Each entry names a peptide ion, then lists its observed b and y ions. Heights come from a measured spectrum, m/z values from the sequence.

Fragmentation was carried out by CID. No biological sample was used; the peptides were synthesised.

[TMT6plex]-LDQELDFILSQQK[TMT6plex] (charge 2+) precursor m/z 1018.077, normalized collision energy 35
343.254	4	b1+
376.276	13	y1+
458.281	32	b2+
504.334	13	y2+
586.340	6	b3+
632.393	8	y3+
715.382	24	b4+
719.425	33	y4+
828.466	12	b5+
832.509	38	y5+
846.954	2	y12++
943.493	100	b6+
945.593	19	y6+
1090.562	27	b7+
1092.661	81	y7+
1203.646	32	b8+
1207.688	21	y8+
1316.730	24	b9+
1320.772	19	y9+
1403.762	6	b10+
1449.815	5	y10+
1531.821	4	b11+
1577.874	18	y11+
1659.879	8	b12+
1692.901	10	y12+

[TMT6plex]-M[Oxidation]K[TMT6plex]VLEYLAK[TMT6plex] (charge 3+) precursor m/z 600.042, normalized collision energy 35
362.234	2	y4++
367.735	6	b2++
376.276	31	y1+
377.206	10	b1+
417.270	9	b3++
447.313	68	y2+
473.812	49	b4++
483.297	1	y6++
538.333	100	b5++
560.397	29	y3+
619.865	51	b6++
676.407	80	b7++
711.460	25	y8++
723.460	38	y4+
852.503	19	y5+
965.587	6	y6+
1064.655	1	y7+
1075.659	1	b5+

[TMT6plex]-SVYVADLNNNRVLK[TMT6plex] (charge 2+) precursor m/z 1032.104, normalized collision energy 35
317.202	6	b1+
376.276	13	y1+
416.271	16	b2+
489.360	9	y2+
579.334	29	b3+
588.428	5	y3+
600.375	42	y8++
657.888	4	y9++
678.402	24	b4+
693.407	3	y10++
738.394	5	b11++
744.529	5	y4+
749.440	14	b5+
787.928	8	b12++
824.473	11	y12++
844.470	12	b13++
858.572	5	y5+
864.466	100	b6+
874.007	5	y13++
972.615	13	y6+
977.551	11	b7+
1086.658	12	y7+
1091.593	6	b8+
1199.742	93	y8+
1205.636	4	b9+
1314.769	19	y9+
1319.679	3	b10+
1385.806	27	y10+
1475.780	3	b11+
1484.875	10	y11+
1574.849	3	b12+
1647.938	14	y12+
1687.933	8	b13+
1747.006	2	y13+

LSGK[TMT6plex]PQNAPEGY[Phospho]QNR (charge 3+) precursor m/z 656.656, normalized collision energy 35
289.162	1	y2+
308.205	1	b4++
356.731	1	b5++
359.139	2	y5++
417.220	1	y3+
420.761	7	b6++
423.661	1	y6++
472.187	55	y7++
477.782	8	b7++
507.706	11	y8++
513.301	59	b8++
561.827	3	b9++
564.727	5	y9++
615.403	51	b4+
626.348	11	b10++
628.756	9	y10++
660.250	2	y4+
677.283	58	y11++
712.456	2	b5+
717.272	16	y5+
776.374	2	b12++
840.514	5	b6+
846.314	3	y6+
855.912	2	y12++
884.422	7	y13++
897.425	4	b14++
927.938	2	y14++
943.367	100	y7+
954.557	4	b7+
1014.404	9	y8+
1025.594	16	b8+
1128.447	8	y9+

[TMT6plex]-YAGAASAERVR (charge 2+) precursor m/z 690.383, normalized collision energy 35
274.187	21	y2+
393.234	50	b1+
430.288	50	y3+
464.271	29	b2+
521.292	21	b3+
553.793	50	b9++
559.331	7	y4+
592.329	36	b4+
603.327	64	b10++
630.368	21	y5+
663.366	50	b5+
717.400	14	y6+
750.398	21	b6+
788.437	14	y7+
821.435	14	b7+
916.496	29	y9+
950.478	100	b8+
987.533	36	y10+
1106.579	14	b9+
1205.648	36	b10+

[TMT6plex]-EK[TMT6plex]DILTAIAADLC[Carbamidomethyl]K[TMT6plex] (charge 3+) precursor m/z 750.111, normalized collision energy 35
359.213	2	b1+
376.276	13	y1+
472.794	9	b4++
529.337	15	b5++
536.306	55	y2+
649.390	36	y3+
671.921	81	b8++
707.440	100	b9++
742.958	2	b10++
764.417	37	y4+
766.931	3	y12++
800.472	65	b11++
831.498	3	b3+
835.455	49	y5+
857.014	25	b12++
906.492	46	y6+
937.029	14	b13++
944.582	2	b4+
945.560	2	y13++
1019.576	13	y7+
1057.666	3	b5+
1090.613	5	y8+
1158.714	1	b6+
1191.661	5	y9+
1229.751	3	b7+
1304.745	2	y10+
1342.835	3	b8+
1417.829	4	y11+

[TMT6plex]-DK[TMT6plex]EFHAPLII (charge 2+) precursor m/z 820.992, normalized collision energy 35
345.197	5	b1+
455.323	6	y4+
526.360	2	y5+
558.316	28	b5++
593.835	59	b6++
642.361	12	b7++
648.898	4	y9++
663.419	3	y6+
698.903	68	b8++
702.455	2	b2+
755.445	100	b9++
810.487	2	y7+
831.498	4	b3+
939.530	1	y8+
978.566	5	b4+
1115.625	12	b5+
1186.662	25	b6+
1296.788	4	y9+

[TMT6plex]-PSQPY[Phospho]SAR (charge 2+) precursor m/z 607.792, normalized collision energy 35
175.119	7	y1+
246.156	7	y2+
327.223	2	b1+
333.188	6	y3+
401.168	3	y6++
414.255	20	b2+
444.684	3	y7++
542.314	73	b3+
576.218	100	y4+
639.366	3	b4+
673.271	56	y5+
801.329	3	y6+
882.396	10	b5+
888.361	8	y7+
969.428	9	b6+
1040.465	32	b7+

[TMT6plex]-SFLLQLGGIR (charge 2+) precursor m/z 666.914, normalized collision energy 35
288.203	3	y2+
317.202	9	b1+
322.198	2	y6++
345.224	6	y3+
402.246	4	y4+
435.282	2	y8++
464.271	15	b2+
508.816	4	y9++
515.330	20	y5+
577.355	100	b3+
643.389	20	y6+
690.439	25	b4+
756.473	37	y7+
818.497	32	b5+
869.557	17	y8+
931.581	18	b6+
988.603	10	b7+
1016.625	23	y9+
1045.624	18	b8+
1158.708	11	b9+

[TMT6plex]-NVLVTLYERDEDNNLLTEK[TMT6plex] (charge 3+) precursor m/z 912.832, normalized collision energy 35
344.213	17	b1+
376.276	33	y1+
416.771	3	y5++
443.282	3	b2+
473.792	8	y6++
530.814	3	y7++
588.327	3	y8++
606.366	3	y3+
659.390	11	b9++
710.362	3	y10++
716.904	53	b10++
756.482	17	b5+
781.425	6	b11++
788.412	44	y11++
832.534	6	y5+
852.934	6	y12++
869.566	33	b6+
895.960	14	b13++
934.465	3	y13++
946.577	8	y6+
952.981	17	b14++
991.007	8	y14++
1009.523	17	b15++
1032.629	14	b7+
1060.620	100	y7+
1066.065	11	b16++
1091.065	19	y16++
1116.589	6	b17++
1147.608	22	y17++
1161.672	14	b8+
1175.647	11	y8+
1181.110	17	b18++
1197.142	11	y18++
1304.690	11	y9+
1419.716	6	y10+
1432.800	3	b10+
1676.869	6	b12+

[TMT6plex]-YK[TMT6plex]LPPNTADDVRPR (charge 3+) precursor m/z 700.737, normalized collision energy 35
264.174	20	y4++
272.172	7	y2+
321.688	7	y5++
375.749	9	b2++
393.234	2	b1+
428.273	2	y3+
432.291	24	b3++
480.818	7	b4++
527.341	31	y4+
529.344	4	b5++
570.791	2	y10++
586.366	9	b6++
619.318	22	y11++
636.889	27	b7++
642.368	36	y5+
672.408	20	b8++
675.860	11	y12++
729.922	44	b9++
750.491	7	b2+
757.395	4	y6+
787.435	100	b10++
828.432	2	y7+
836.969	4	b11++
854.489	4	y13++
863.576	24	b3+
915.020	7	b12++
929.480	2	y8+
963.546	16	b13++
1140.576	2	y10+
1237.628	7	y11+
1458.836	4	b9+
1573.863	9	b10+

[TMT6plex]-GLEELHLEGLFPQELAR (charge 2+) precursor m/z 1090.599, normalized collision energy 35
359.240	7	y3+
400.276	14	b2+
488.283	2	y4+
529.318	41	b3+
604.330	5	b9++
616.341	4	y5+
658.361	88	b4+
660.872	2	b10++
705.380	2	y12++
713.394	79	y6+
734.406	6	b11++
761.922	14	y13++
771.445	63	b5+
782.932	11	b12++
846.962	4	b13++
860.462	63	y7+
890.965	4	y15++
908.504	71	b6+
911.483	35	b14++
947.507	6	y16++
968.025	21	b15++
973.547	9	y8+
1003.543	12	b16++
1021.588	48	b7+
1030.568	100	y9+
1150.631	69	b8+
1159.611	53	y10+
1207.652	18	b9+
1272.695	56	y11+
1320.736	43	b10+
1409.754	76	y12+
1467.804	59	b11+
1522.838	30	y13+
1651.880	25	y14+
1692.916	3	b13+
1780.923	7	y15+
1821.958	8	b14+
1894.007	2	y16+
1935.042	3	b15+

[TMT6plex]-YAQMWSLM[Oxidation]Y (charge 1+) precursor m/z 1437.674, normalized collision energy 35
464.271	7	b2+
592.329	34	b3+
715.312	1	y5+
723.370	50	b4+
846.352	2	y6+
909.449	75	b5+
974.411	1	y7+
996.481	74	b6+
1045.448	2	y8+
1109.565	100	b7+
1256.600	72	b8+

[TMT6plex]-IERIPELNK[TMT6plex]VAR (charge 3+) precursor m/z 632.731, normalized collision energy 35
314.703	12	b3++
343.254	3	b1+
345.224	2	y3+
419.771	2	b5++
465.308	34	y6++
472.297	14	b2+
484.292	19	b6++
540.834	2	b7++
578.356	14	y8++
597.856	8	b8++
702.482	2	y4+
712.949	29	y10++
741.482	2	b4+
776.485	12	b9++
777.470	7	y11++
816.525	3	y5+
826.019	19	b10++
861.538	100	b11++
929.609	7	y6+
967.577	17	b6+
1155.705	5	y8+
1268.789	2	y9+